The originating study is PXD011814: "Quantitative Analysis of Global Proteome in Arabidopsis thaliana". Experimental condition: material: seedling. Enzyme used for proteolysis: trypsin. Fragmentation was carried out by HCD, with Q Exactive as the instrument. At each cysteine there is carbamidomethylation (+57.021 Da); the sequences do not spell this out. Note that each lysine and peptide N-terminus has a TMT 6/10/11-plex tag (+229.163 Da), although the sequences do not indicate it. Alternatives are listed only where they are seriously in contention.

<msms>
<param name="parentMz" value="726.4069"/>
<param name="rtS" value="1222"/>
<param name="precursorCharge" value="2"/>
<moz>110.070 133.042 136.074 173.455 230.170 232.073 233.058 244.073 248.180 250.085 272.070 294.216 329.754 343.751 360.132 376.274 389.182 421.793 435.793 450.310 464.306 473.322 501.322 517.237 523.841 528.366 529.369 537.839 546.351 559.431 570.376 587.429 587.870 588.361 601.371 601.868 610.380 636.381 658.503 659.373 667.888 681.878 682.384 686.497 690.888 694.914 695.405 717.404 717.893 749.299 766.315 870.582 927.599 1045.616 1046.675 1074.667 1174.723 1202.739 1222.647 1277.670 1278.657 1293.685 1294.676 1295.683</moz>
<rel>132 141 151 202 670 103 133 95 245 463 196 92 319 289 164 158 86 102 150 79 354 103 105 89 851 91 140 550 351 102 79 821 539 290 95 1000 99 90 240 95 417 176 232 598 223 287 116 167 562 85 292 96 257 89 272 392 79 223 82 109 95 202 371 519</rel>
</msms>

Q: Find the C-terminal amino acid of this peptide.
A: Alanine, symbol A.

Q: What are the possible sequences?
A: KVPSGFQCA (confidence 99%)

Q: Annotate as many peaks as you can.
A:
133.042	Imm-C(cam)
230.170	tag ion
232.073	y2-18
250.085	y2
360.132	y3-18
389.182	int(PSGF)
435.793	b4^2
464.306	b5^2
517.237	int(PSGFQ)
537.839	b6^2
559.431	a1
587.429	b1
601.868	b7^2
658.503	a2
681.878	b8^2
682.384	b8^2 13C
686.497	b2
717.404	parent-18^2
717.893	parent-17^2
749.299	y7-17
766.315	y7
870.582	b4
927.599	b5
1046.675	a6
1074.667	b6
1202.739	b7

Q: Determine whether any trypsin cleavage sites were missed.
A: The count is 1, after K1.

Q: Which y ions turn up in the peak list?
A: y2 and y7.